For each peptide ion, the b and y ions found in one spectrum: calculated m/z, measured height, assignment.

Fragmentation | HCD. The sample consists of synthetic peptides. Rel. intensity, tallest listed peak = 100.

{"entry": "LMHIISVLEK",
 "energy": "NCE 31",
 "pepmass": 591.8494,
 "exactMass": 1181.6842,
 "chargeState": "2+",
 "mzs": [469.787, 688.424, 382.191, 801.508, 535.307, 938.567, 147.113, 495.275, 575.340, 276.155, 389.239, 608.359, 794.459, 907.543, 488.308, 695.391, 245.132, 1036.586],
 "intensities": [100, 43, 41, 35, 19, 19, 14, 12, 12, 10, 8, 5, 5, 5, 4, 4, 3, 2],
 "ann": ["y8^2", "y6", "b3", "y7", "y9^2", "y8", "y1", "b4", "y5", "y2", "y3", "b5", "b7", "b8", "y4", "b6", "b2", "b9"]}

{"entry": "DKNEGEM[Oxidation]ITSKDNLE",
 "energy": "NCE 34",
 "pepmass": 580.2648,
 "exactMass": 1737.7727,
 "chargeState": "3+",
 "mzs": [148.060, 806.389, 673.279, 244.129, 705.341, 467.203, 261.145, 739.825, 820.314, 410.661, 358.172, 487.215, 618.309, 933.398, 337.143, 919.473, 544.236, 682.804, 517.727, 625.290],
 "intensities": [100, 24, 20, 19, 18, 16, 14, 13, 13, 10, 9, 8, 8, 8, 6, 6, 4, 4, 3, 2],
 "ann": ["y1", "y7", "b6", "b2", "y6", "b8^2", "y2", "b13^2", "b7", "b7^2", "b3", "b4", "y5", "b8", "b6^2", "y8", "b5", "b12^2", "b9^2", "b11^2"]}

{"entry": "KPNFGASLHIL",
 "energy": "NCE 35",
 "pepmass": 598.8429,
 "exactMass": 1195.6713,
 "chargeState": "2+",
 "mzs": [815.441, 476.754, 382.245, 952.500, 702.357, 245.186, 226.155, 1068.584, 533.296, 971.531, 857.488, 132.102, 340.198, 615.325, 710.420, 534.795, 582.361, 495.329, 544.288, 653.398],
 "intensities": [100, 56, 15, 15, 13, 12, 9, 8, 7, 6, 5, 4, 4, 4, 4, 3, 2, 1, 1, 1],
 "ann": ["b8", "b9^2", "y3", "b9", "b7", "y2", "b2", "y10", "b10^2", "y9", "y8", "y1", "b3", "b6", "y7", "y10^2", "y5", "y4", "b5", "y6"]}

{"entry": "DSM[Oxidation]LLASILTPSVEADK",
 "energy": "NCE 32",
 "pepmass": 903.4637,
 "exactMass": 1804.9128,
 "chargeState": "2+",
 "mzs": [745.373, 350.102, 959.504, 846.420, 1230.658, 1159.620, 463.186, 576.270, 462.219, 1072.589, 1343.742, 647.307, 333.177, 960.507, 847.423, 561.288, 648.320, 734.339, 262.140, 147.113, 1456.826],
 "intensities": [100, 77, 61, 56, 51, 47, 43, 23, 20, 20, 15, 14, 11, 11, 10, 8, 7, 6, 4, 3, 3],
 "ann": ["y7", "b3", "y9", "y8", "y12", "y11", "b4", "b5", "y4", "y10", "y13", "b6", "y3", "b9", "b8", "y5", "y6", "b7", "y2", "y1", "y14"]}

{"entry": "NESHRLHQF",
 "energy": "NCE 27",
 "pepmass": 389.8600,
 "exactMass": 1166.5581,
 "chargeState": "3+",
 "mzs": [462.744, 527.265, 166.086, 419.228, 294.145, 437.718, 244.093, 501.747, 431.204, 700.389, 874.428, 737.369, 350.698, 624.285],
 "intensities": [100, 49, 42, 39, 25, 21, 13, 13, 12, 10, 7, 6, 5, 3],
 "ann": ["y7^2", "y8^2", "y1", "y6^2", "y2", "b7^2", "b2", "b8^2", "y3", "y5", "b7", "b6", "y5^2", "b5"]}

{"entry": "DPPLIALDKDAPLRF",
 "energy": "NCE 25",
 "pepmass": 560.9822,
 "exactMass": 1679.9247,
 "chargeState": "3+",
 "mzs": [734.930, 213.087, 629.861, 686.403, 532.324, 573.319, 166.086, 603.361, 718.388, 266.666, 310.140, 423.224, 537.801, 423.745, 846.483],
 "intensities": [100, 13, 8, 7, 5, 5, 4, 3, 3, 2, 2, 2, 2, 1, 1],
 "ann": ["y13^2", "b2", "y11^2", "y12^2", "y4", "y10^2", "y1", "y5", "y6", "y4^2", "b3", "b4", "y9^2", "y7^2", "y7"]}

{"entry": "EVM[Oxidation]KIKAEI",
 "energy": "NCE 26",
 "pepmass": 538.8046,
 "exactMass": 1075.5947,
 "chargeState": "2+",
 "mzs": [424.749, 473.257, 848.491, 701.456, 460.277, 474.283, 229.118, 573.361, 945.507, 332.182, 617.333, 816.465, 132.102, 376.154, 745.428],
 "intensities": [100, 92, 90, 64, 61, 57, 34, 31, 27, 25, 25, 21, 16, 16, 14],
 "ann": ["y7^2", "b8^2", "y7", "y6", "y4", "y8^2", "b2", "y5", "b8", "y3", "b5", "b7", "y1", "b3", "b6"]}

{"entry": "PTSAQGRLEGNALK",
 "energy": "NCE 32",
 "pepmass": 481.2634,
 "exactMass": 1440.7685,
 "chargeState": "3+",
 "mzs": [672.865, 622.341, 147.113, 556.278, 578.825, 199.108, 260.197, 591.797, 543.307, 502.298, 499.257, 1182.586, 331.234, 479.277, 698.358, 940.485, 286.140, 470.746, 485.235, 744.425, 357.177, 631.341, 811.442, 997.506, 1111.549],
 "intensities": [100, 75, 23, 18, 12, 11, 9, 9, 7, 5, 4, 4, 3, 3, 3, 3, 2, 2, 2, 2, 1, 1, 1, 1, 1],
 "ann": ["y13^2", "y12^2", "y1", "b11^2", "y11^2", "b2", "y2", "b12^2", "y10^2", "y5", "b10^2", "b12", "y3", "y9^2", "b7", "b9", "b3", "b9^2", "b5", "y7", "b4", "y6", "b8", "b10", "b11"]}

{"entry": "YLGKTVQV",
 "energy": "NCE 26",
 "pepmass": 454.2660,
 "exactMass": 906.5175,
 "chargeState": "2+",
 "mzs": [631.377, 277.155, 744.461, 790.446, 118.086, 662.387, 246.145, 395.727, 446.261, 372.734, 563.319, 574.356, 345.213, 462.271],
 "intensities": [100, 23, 23, 10, 9, 7, 6, 5, 3, 2, 2, 2, 1, 1],
 "ann": ["y6", "b2", "y7", "b7", "y1", "b6", "y2", "b7^2", "y4", "y7^2", "b5", "y5", "y3", "b4"]}

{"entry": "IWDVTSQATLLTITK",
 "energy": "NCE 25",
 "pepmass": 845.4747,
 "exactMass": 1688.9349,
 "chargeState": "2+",
 "mzs": [1176.683, 415.198, 1390.779, 1075.636, 300.171, 860.545, 462.292, 1275.752, 514.266, 988.604, 789.508, 248.160, 361.245, 788.933, 615.314, 688.460, 901.441, 830.404, 1228.657, 147.113, 702.346, 1002.489, 1576.858],
 "intensities": [100, 77, 76, 58, 49, 31, 28, 25, 24, 22, 21, 14, 11, 11, 10, 7, 6, 5, 5, 4, 4, 2, 2],
 "ann": ["y11", "b3", "y13", "y10", "b2", "y8", "y4", "y12", "b4", "y9", "y7", "y2", "y3", "y14^2", "b5", "y6", "b8", "b7", "b11", "y1", "b6", "b9", "y14"]}